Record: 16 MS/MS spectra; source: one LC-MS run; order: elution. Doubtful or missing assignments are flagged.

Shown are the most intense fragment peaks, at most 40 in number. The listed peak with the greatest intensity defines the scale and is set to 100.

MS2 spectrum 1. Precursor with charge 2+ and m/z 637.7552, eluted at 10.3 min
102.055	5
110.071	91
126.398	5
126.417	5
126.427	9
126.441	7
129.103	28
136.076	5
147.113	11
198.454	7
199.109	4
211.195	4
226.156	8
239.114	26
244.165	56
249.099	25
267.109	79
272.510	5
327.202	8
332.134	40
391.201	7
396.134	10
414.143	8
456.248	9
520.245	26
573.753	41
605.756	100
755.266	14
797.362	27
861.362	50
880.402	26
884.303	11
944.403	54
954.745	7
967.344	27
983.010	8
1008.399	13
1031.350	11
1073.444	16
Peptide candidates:
  HEM(ox)PEDEM(ox)PK	99%
Modifications: oxidation on M3 and oxidation on M8
Intensity explained: 81%
Ion assignments: 147.11 = y1 | 244.17 = y2 | 391.20 = y3 | 520.25 = y4 | 861.36 = y7 | 1008.40 = y8 | 267.11 = b2 | 414.14 = b3 | 755.27 = b6 | 884.30 = b7 | 1031.35 = b8 | 129.10 = y1-H2O | 226.16 = y2-H2O | 327.20 = y3-CH4SO | 456.25 = y4-CH4SO | 797.36 = y7-CH4SO | 944.40 = y8-CH4SO | 1073.44 = y9-CH4SO | 249.10 = b2-H2O | 396.13 = b3-H2O | 967.34 = b8-CH4SO | 239.11 = a2 | 605.76 = prec-CH4SO^2 | 102.06 = immonium E | 110.07 = immonium H

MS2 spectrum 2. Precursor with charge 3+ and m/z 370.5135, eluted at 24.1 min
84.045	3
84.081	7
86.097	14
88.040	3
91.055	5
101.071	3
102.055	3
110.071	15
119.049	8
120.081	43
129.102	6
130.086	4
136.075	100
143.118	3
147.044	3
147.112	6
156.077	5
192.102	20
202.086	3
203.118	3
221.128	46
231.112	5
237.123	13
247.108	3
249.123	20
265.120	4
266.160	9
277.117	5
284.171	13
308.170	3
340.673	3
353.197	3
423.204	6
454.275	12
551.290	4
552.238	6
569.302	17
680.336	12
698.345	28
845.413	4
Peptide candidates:
  YTFEDGLHK	99%
Modifications: none
Intensity explained: 85%
Ion assignments: 147.11 = y1 | 284.17 = y2 | 454.28 = y4 | 569.30 = y5 | 698.35 = y6 | 845.41 = y7 | 265.12 = b2 | 129.10 = y1-H2O | 130.09 = y1-NH3 | 266.16 = y2-H2O | 551.29 = y5-H2O | 680.34 = y6-H2O | 340.67 = y6-H2O^2 | 247.11 = b2-H2O | 237.12 = a2 | 221.13 = int. TF-CO | 231.11 = int. TF-H2O | 249.12 = int. TF | 277.12 = int. FE | 308.17 = int. GLH | 84.05 = immonium E-H2O | 84.08 = immonium K-NH3 | 86.10 = immonium L/I | 88.04 = immonium D | 102.06 = immonium E | 110.07 = immonium H | 120.08 = immonium F | 136.08 = immonium Y

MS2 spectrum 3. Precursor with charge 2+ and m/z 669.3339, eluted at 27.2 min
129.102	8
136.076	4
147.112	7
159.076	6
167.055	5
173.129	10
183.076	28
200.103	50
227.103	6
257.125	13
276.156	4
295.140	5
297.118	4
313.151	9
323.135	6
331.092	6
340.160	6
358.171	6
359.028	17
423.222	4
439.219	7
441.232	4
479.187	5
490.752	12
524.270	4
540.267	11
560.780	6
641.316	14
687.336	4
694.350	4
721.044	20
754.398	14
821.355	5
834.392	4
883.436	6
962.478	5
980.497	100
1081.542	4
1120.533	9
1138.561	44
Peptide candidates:
  AQGTPELTTYEK	99%
Modifications: none
Intensity explained: 75%
Ion assignments: 147.11 = y1 | 276.16 = y2 | 439.22 = y3 | 540.27 = y4 | 641.32 = y5 | 754.40 = y6 | 883.44 = y7 | 980.50 = y8 | 490.75 = y8^2 | 1081.54 = y9 | 1138.56 = y10 | 200.10 = b2 | 257.13 = b3 | 358.17 = b4 | 129.10 = y1-H2O | 962.48 = y8-H2O | 560.78 = y10-H2O^2 | 183.08 = b2-NH3 | 340.16 = b4-H2O | 159.08 = int. GT | 227.10 = int. PE | 441.23 = int. TPEL | 136.08 = immonium Y

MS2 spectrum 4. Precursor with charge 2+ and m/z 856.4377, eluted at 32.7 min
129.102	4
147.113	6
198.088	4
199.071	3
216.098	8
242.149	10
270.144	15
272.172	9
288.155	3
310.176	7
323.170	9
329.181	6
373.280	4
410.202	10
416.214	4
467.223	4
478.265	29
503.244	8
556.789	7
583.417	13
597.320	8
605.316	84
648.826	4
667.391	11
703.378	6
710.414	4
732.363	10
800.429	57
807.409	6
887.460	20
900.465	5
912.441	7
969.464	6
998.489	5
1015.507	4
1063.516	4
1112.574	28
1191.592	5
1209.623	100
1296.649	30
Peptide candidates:
  SSLQSPPQSPPQPAYK	99%
Modifications: none
Intensity explained: 83%
Ion assignments: 147.11 = y1 | 310.18 = y2 | 478.27 = y4 | 703.38 = y6 | 800.43 = y7 | 887.46 = y8 | 1112.57 = y10 | 556.79 = y10^2 | 1209.62 = y11 | 605.32 = y11^2 | 1296.65 = y12 | 648.83 = y12^2 | 288.16 = b3 | 416.21 = b4 | 503.24 = b5 | 912.44 = b9 | 129.10 = y1-H2O | 998.49 = y9-NH3 | 270.14 = b3-H2O | 198.09 = int. QS-H2O | 216.10 = int. QS | 242.15 = int. LQ | 323.17 = int. PPQ | 329.18 = int. SLQ | 410.20 = int. QSPP

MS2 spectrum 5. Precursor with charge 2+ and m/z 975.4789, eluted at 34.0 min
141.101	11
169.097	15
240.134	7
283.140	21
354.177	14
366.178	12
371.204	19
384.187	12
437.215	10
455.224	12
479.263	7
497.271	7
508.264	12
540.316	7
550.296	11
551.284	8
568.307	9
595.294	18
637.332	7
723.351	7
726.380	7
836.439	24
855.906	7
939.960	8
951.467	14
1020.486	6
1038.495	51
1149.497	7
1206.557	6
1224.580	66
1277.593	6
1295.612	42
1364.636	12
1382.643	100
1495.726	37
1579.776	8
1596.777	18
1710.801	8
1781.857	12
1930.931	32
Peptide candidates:
  APANTLSAWSDLQSHHSK	99%
Modifications: none
Intensity explained: 90%
Ion assignments: 371.20 = y3 | 508.26 = y4 | 595.29 = y5 | 723.35 = y6 | 836.44 = y7 | 951.47 = y8 | 1038.50 = y9 | 1224.58 = y10 | 1295.61 = y11 | 1382.64 = y12 | 1495.73 = y13 | 1596.78 = y14 | 1710.80 = y15 | 855.91 = y15^2 | 1781.86 = y16 | 939.96 = y17^2 | 169.10 = b2 | 240.13 = b3 | 354.18 = b4 | 455.22 = b5 | 568.31 = b6 | 726.38 = b8 | 1020.49 = y9-H2O | 1206.56 = y10-H2O | 1277.59 = y11-H2O | 1364.64 = y12-H2O | 437.22 = b5-H2O | 550.30 = b6-H2O | 551.28 = b6-NH3 | 637.33 = b7-H2O | 141.10 = a2 | 540.32 = a6 | 283.14 = int. PAN | 384.19 = int. PANT | 497.27 = int. PANTL

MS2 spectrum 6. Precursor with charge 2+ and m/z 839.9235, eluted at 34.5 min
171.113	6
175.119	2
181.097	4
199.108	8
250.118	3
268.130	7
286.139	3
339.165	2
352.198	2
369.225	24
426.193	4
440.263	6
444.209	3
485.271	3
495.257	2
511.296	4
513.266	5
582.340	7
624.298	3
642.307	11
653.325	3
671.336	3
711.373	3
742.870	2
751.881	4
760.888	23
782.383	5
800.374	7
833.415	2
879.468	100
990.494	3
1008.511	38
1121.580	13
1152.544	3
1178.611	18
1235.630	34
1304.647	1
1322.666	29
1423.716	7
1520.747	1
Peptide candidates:
  ASPTSGGLEPAEAAAPPR	99%
Modifications: none
Intensity explained: 92%
Ion assignments: 175.12 = y1 | 369.23 = y3 | 440.26 = y4 | 511.30 = y5 | 582.34 = y6 | 711.37 = y7 | 879.47 = y9 | 1008.51 = y10 | 1121.58 = y11 | 1178.61 = y12 | 1235.63 = y13 | 1322.67 = y14 | 1423.72 = y15 | 1520.75 = y16 | 760.89 = y16^2 | 444.21 = b5 | 671.34 = b8 | 800.37 = b9 | 352.20 = y3-NH3 | 990.49 = y10-H2O | 1304.65 = y14-H2O | 751.88 = y16-H2O^2 | 339.17 = b4-H2O | 426.19 = b5-H2O | 653.33 = b8-H2O | 171.11 = int. GL | 181.10 = int. PT-H2O | 199.11 = int. PT | 268.13 = int. SPT-H2O | 286.14 = int. SPT | 513.27 = int. PTSGGL

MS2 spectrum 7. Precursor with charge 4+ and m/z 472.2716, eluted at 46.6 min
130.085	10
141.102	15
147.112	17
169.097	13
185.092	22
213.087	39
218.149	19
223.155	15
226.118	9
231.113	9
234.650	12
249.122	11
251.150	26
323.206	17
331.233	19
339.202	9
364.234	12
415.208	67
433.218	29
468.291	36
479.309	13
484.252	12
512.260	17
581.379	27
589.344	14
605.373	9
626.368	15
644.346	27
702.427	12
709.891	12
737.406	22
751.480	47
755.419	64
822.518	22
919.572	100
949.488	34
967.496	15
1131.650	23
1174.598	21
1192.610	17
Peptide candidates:
  EFRPPKPDPAGILHIAK	99%
Modifications: none
Intensity explained: 95%
Ion assignments: 147.11 = y1 | 218.15 = y2 | 331.23 = y3 | 468.29 = y4 | 234.65 = y4^2 | 581.38 = y5 | 751.48 = y7 | 822.52 = y8 | 919.57 = y9 | 1131.65 = y11 | 433.22 = b3 | 755.42 = b6 | 967.50 = b8 | 484.25 = b8^2 | 1192.61 = b11 | 709.89 = b13^2 | 130.09 = y1-NH3 | 415.21 = b3-H2O | 512.26 = b4-H2O | 737.41 = b6-H2O | 949.49 = b8-H2O | 1174.60 = b11-H2O | 644.35 = b12-H2O^2 | 249.12 = a2 | 141.10 = int. PA-CO | 169.10 = int. PA | 185.09 = int. PD-CO | 213.09 = int. PD | 223.16 = int. LH-CO | 226.12 = int. PAG | 251.15 = int. LH | 323.21 = int. PPK | 339.20 = int. PAGI | 364.23 = int. ILH | 479.31 = int. RPPK | 589.34 = int. PAGILH

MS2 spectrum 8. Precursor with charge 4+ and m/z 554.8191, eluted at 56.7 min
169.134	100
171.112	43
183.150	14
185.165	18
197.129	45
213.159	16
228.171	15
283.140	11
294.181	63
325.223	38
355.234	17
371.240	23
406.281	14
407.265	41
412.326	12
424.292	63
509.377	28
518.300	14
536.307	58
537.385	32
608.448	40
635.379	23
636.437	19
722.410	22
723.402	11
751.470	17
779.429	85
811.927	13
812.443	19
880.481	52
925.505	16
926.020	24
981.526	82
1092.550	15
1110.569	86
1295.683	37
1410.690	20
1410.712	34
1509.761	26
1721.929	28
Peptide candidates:
  GIPVKVIVDGKETTGSVELFK	99%
Modifications: none
Intensity explained: 74%
Ion assignments: 294.18 = y2 | 407.27 = y3 | 536.31 = y4 | 635.38 = y5 | 722.41 = y6 | 779.43 = y7 | 880.48 = y8 | 981.53 = y9 | 1110.57 = y10 | 1295.68 = y12 | 1410.71 = y13 | 811.93 = y15^2 | 1721.93 = y16 | 171.11 = b2 | 518.30 = y4-H2O | 1092.55 = y10-H2O | 169.13 = int. PV-CO | 185.17 = int. VI-CO | 197.13 = int. PV | 213.16 = int. VI | 228.17 = int. VK | 325.22 = int. PVK | 424.29 = int. PVKV

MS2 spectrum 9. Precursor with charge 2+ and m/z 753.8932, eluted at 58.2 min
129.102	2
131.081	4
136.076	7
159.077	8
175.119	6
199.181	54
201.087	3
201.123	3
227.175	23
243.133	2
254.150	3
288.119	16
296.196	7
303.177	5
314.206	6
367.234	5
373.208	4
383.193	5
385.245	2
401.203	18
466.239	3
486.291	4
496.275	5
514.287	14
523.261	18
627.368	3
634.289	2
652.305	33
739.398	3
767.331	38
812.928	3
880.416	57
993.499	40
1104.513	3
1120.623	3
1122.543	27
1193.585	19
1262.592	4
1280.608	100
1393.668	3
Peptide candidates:
  IISAEILDEGYGAR	99%
Modifications: none
Intensity explained: 95%
Ion assignments: 175.12 = y1 | 303.18 = y3 | 466.24 = y4 | 523.26 = y5 | 652.31 = y6 | 767.33 = y7 | 880.42 = y8 | 993.50 = y9 | 1122.54 = y10 | 1193.59 = y11 | 1280.61 = y12 | 227.18 = b2 | 314.21 = b3 | 385.25 = b4 | 514.29 = b5 | 627.37 = b6 | 634.29 = y6-H2O | 1262.59 = y12-H2O | 296.20 = b3-H2O | 367.23 = b4-H2O | 496.28 = b5-H2O | 199.18 = a2 | 486.29 = a5 | 131.08 = int. SA-CO | 159.08 = int. SA | 201.09 = int. AE | 201.12 = int. IS | 243.13 = int. EI | 288.12 = int. SAE | 401.20 = int. ISAE | 136.08 = immonium Y

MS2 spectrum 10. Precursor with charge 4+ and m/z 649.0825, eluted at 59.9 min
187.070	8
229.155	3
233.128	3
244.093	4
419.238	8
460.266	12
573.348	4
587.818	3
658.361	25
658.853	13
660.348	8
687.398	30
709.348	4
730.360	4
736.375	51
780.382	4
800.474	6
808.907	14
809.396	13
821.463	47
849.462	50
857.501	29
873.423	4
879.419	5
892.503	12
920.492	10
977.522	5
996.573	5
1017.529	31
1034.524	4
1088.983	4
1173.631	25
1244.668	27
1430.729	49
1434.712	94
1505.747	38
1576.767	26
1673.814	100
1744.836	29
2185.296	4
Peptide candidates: no peptide assigned

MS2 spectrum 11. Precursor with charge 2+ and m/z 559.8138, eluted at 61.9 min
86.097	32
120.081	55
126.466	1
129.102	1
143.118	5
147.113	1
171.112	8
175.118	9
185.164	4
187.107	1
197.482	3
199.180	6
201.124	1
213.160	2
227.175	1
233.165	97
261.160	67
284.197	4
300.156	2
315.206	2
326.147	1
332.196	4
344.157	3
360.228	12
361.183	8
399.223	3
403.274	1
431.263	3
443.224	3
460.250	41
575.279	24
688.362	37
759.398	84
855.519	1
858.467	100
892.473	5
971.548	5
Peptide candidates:
  FLVALDVGER	99%
Modifications: none
Intensity explained: 95%
Ion assignments: 175.12 = y1 | 361.18 = y3 | 460.25 = y4 | 575.28 = y5 | 688.36 = y6 | 759.40 = y7 | 858.47 = y8 | 971.55 = y9 | 261.16 = b2 | 360.23 = b3 | 431.26 = b4 | 344.16 = y3-NH3 | 443.22 = y4-NH3 | 233.17 = a2 | 143.12 = int. VA-CO | 171.11 = int. VA | 185.16 = int. LV-CO | 213.16 = int. LV | 284.20 = int. LVA | 300.16 = int. ALD | 399.22 = int. VALD | 86.10 = immonium L/I | 120.08 = immonium F

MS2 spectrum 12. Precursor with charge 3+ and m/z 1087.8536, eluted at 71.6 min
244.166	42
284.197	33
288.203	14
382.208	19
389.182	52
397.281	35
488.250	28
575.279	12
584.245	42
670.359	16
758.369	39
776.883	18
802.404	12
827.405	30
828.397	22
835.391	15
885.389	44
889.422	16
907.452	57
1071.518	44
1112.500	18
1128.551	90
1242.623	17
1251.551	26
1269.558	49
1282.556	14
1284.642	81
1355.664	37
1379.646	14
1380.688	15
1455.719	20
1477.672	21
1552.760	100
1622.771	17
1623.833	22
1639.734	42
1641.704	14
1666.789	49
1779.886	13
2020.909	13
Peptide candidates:
  ELDPDHKPDFTNTEPAVNIGPFPQWGDPK	90%
Modifications: none
Intensity explained: 32%
Ion assignments: 244.17 = y2 | 827.41 = y7 | 1071.52 = y9 | 1128.55 = y10 | 1355.66 = y12 | 835.39 = b7 | 1639.73 = b14 | 2020.91 = b18 | 382.21 = int. PAVN | 488.25 = int. KPDF | 584.25 = int. PQWGD

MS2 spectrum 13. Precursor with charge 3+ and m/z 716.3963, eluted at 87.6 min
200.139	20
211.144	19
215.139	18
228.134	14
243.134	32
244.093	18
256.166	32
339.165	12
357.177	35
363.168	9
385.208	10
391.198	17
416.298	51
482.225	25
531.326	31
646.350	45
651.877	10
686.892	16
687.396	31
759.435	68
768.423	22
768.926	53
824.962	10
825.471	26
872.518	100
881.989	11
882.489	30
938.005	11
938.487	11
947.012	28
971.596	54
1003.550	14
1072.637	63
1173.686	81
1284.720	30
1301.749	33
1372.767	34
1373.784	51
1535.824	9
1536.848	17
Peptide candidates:
  AALENLYAQTTVLLDDLRK	99%
Modifications: none
Intensity explained: 76%
Ion assignments: 416.30 = y3 | 531.33 = y4 | 646.35 = y5 | 759.44 = y6 | 872.52 = y7 | 971.60 = y8 | 1072.64 = y9 | 1173.69 = y10 | 1301.75 = y11 | 1372.77 = y12 | 686.89 = y12^2 | 1535.82 = y13 | 768.42 = y13^2 | 824.96 = y14^2 | 881.99 = y15^2 | 256.17 = b3 | 385.21 = b4 | 200.14 = y3-NH3^2 | 1284.72 = y11-NH3 | 938.01 = y16-NH3^2 | 482.23 = b5-NH3 | 215.14 = int. LE-CO | 228.13 = int. NL | 243.13 = int. LE | 244.09 = int. EN | 339.17 = int. LEN-H2O | 357.18 = int. LEN | 363.17 = int. YAQ | 391.20 = int. NLY

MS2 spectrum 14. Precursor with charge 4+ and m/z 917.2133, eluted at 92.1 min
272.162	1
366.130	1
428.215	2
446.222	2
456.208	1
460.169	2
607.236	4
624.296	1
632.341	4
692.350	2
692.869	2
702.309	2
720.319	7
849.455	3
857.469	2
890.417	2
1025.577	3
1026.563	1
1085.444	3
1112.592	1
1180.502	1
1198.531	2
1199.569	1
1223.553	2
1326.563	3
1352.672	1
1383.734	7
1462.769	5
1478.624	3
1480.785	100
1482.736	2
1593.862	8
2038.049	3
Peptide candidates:
  TDQDFISDYLQTSISSSALLPPSSSPAPKPWTTK	90%
Modifications: none
Intensity explained: 82%
Ion assignments: 632.34 = y5 | 1025.58 = y9 | 1383.73 = y13 | 1480.79 = y14 | 1593.86 = y15 | 460.17 = b4 | 607.24 = b5 | 720.32 = b6 | 1085.44 = b9 | 1198.53 = b10 | 1462.77 = y14-H2O | 702.31 = b6-H2O | 1180.50 = b10-H2O | 272.16 = int. SAL | 366.13 = int. SDY | 456.21 = int. PPSSS

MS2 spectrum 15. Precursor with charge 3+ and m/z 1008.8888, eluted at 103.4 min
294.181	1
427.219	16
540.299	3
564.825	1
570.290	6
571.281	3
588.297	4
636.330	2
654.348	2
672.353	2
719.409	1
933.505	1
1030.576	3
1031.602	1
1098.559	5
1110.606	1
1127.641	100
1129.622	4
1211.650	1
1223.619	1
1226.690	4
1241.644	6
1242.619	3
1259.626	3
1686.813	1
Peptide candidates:
  TGTNTLPTTTASLPTLDLVPPTLASSLSVR	60%
Ion assignments: 719.41 = y7 | 1030.58 = y10 | 1127.64 = y11 | 1226.69 = y12 | 588.30 = b6 | 1259.63 = b13 | 1110.61 = y11-NH3 | 570.29 = b6-H2O | 571.28 = b6-NH3 | 1241.64 = b13-H2O | 1242.62 = b13-NH3 | 294.18 = int. VPP | 427.22 = int. PTLD | 540.30 = int. PTLDL

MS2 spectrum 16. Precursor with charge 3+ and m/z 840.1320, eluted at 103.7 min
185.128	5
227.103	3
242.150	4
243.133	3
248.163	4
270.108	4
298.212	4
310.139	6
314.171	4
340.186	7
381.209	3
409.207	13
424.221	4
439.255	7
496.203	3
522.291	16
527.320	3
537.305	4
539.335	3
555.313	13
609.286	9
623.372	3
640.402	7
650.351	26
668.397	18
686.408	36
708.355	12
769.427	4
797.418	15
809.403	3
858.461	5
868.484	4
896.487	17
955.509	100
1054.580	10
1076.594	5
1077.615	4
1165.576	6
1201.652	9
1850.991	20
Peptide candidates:
  ALLEAGLPPDVIQFVPGDPELVTK	90%
Modifications: none
Intensity explained: 82%
Ion assignments: 248.16 = y2 | 686.41 = y6 | 858.46 = y8 | 955.51 = y9 | 1054.58 = y10 | 1201.65 = y11 | 1850.99 = y17 | 185.13 = b2 | 298.21 = b3 | 555.31 = b6 | 668.40 = b7 | 1076.59 = b11 | 537.31 = b6-H2O | 527.32 = a6 | 640.40 = a7 | 227.10 = int. PE | 242.15 = int. IQ | 243.13 = int. LE | 270.11 = int. PGD | 310.14 = int. PPD | 314.17 = int. LEA | 340.19 = int. PEL | 409.21 = int. PPDV | 439.26 = int. PELV | 496.20 = int. PGDPE | 522.29 = int. PPDVI | 609.29 = int. PGDPEL | 650.35 = int. PPDVIQ

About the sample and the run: The sample was taken from Sordaria macrospora. The sample: strain: R19027 (wild type); genotype: wild type; genome: PRJNA391581; material: mycelium; time: 7 days; medium: BMM liquid medium; method: trypsin digestion, pH 8. The protease here was trypsin.